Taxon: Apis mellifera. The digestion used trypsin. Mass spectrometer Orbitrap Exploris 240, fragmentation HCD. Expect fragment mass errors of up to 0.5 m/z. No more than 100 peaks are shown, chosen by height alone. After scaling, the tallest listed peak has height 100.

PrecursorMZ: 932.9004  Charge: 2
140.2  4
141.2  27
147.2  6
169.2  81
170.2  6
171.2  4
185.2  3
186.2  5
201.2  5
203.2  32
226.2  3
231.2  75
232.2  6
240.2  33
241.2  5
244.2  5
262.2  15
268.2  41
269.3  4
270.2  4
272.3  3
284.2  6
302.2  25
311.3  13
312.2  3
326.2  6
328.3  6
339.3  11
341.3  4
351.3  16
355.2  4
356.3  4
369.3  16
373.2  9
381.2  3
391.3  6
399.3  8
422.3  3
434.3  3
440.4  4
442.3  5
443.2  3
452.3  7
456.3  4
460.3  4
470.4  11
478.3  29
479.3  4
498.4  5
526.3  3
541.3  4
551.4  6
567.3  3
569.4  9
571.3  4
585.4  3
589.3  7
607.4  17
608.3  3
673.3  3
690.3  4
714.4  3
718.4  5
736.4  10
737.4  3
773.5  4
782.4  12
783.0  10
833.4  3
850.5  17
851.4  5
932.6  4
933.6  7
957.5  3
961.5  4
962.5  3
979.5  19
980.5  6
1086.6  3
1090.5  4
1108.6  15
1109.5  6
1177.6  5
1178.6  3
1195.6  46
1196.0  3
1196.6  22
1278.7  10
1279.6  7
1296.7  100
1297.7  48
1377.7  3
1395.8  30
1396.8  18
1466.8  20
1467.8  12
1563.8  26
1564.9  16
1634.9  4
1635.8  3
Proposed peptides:
1. TEAPAVTSEENEESEDK, 0.99
Chemical formula: C74H117N19O37 | Monoisotopic mass: 1863.7858 Da | Intensity explained: 63% | Bond coverage: 15 of 16 | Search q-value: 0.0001 | Protein match: Zinc finger protein on ecdysone puffs isoform X1 (LOC408565, A0A7M7R4I6) | Residues: 234-250 | Measured neutral mass: 1863.786 Da | Residues the ladder does not order: T1-E2
Fragment annotation:
- 147.2: y1
- 203.2: a2
- 231.2: b2
- 244.2: y2-18
- 262.2: y2
- 284.2: b3-18
- 302.2: b3
- 373.2: y3-18
- 381.2: b4-18
- 391.3: y3
- 399.3: b4
- 442.3: a5
- 452.3: b5-18
- 460.3: y4-18
- 470.4: b5
- 478.3: y4
- 479.3: y4 iso1
- 541.3: a6
- 551.4: b6-18
- 569.4: b6
- 607.4: y5
- 608.3: y5 iso1
- 718.4: y6-18
- 736.4: y6
- 737.4: y6 iso1
- 782.4: y14^2
- 833.4: y7-17
- 850.5: y7
- 851.4: y7 iso1
- 961.5: y8-18
- 979.5: y8
- 980.5: y8 iso1
- 1090.5: y9-18
- 1108.6: y9
- 1109.5: y9 iso1
- 1177.6: y10-18
- 1195.6: y10
- 1278.7: y11-18
- 1296.7: y11
- 1297.7: y11 iso1
- 1377.7: y12-18
- 1395.8: y12
- 1396.8: y12 iso1
- 1466.8: y13
- 1467.8: y13 iso1
- 1563.8: y14
- 1564.9: y14 iso1
- 1634.9: y15
- 1635.8: y15 iso1